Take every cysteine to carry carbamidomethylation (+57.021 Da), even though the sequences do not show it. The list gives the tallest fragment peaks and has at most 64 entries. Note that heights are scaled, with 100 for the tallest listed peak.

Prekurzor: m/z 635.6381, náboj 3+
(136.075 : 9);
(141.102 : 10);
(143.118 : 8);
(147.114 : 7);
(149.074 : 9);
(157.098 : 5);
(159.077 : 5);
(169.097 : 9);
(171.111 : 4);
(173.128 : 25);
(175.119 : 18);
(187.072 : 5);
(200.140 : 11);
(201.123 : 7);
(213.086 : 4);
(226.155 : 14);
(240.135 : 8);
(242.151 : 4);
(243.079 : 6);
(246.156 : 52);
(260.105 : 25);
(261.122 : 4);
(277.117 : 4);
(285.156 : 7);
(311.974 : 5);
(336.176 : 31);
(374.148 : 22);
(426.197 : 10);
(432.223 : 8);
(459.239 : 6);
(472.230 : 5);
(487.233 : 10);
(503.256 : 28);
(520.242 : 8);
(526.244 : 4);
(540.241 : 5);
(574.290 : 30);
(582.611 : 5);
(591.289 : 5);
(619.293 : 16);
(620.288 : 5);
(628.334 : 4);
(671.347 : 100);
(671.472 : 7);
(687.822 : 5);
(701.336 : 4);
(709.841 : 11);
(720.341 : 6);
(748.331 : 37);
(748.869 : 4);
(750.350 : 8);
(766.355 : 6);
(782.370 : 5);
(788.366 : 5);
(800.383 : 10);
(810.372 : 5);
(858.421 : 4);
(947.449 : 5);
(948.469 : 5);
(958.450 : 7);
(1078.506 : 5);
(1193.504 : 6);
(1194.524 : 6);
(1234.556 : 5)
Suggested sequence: MQNIPKDMFEPAAADAR
Confidence in the match: confident, 99%
Precursor mass error: +0.2 ppm
Intensity explained: 71%
Bond coverage: 13 of 16
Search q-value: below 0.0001
Taxon: Bacillus atrophaeus
Fragment matches:
  141.102 PA-CO internal
  159.077 AD-CO internal
  169.097 PA internal
  175.119 y1
  187.072 AD internal
  226.155 PK internal
  240.135 PAA internal
  243.079 b2-NH3
  246.156 y2
  260.105 b2
  277.117 FE internal
  336.176 y7²⁺
  374.148 b3
  426.197 PAAAD internal
  432.223 y4
  459.239 a4
  487.233 b4
  503.256 y5
  574.290 y6
  619.293 PKDMF internal
  671.347 y7
  701.336 y13-NH3²⁺
  709.841 y13²⁺
  748.331 PKDMFE internal
  782.370 y8-H2O
  800.383 y8
  810.372 b7-NH3
  947.449 y9
  958.450 b8
  1078.506 y10
  1193.504 y11
  1234.556 b10

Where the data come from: Taxonomy: Bacillus atrophaeus ATCC 9372. Proteins were cut into peptides with trypsin. The instrument was Q Exactive HF.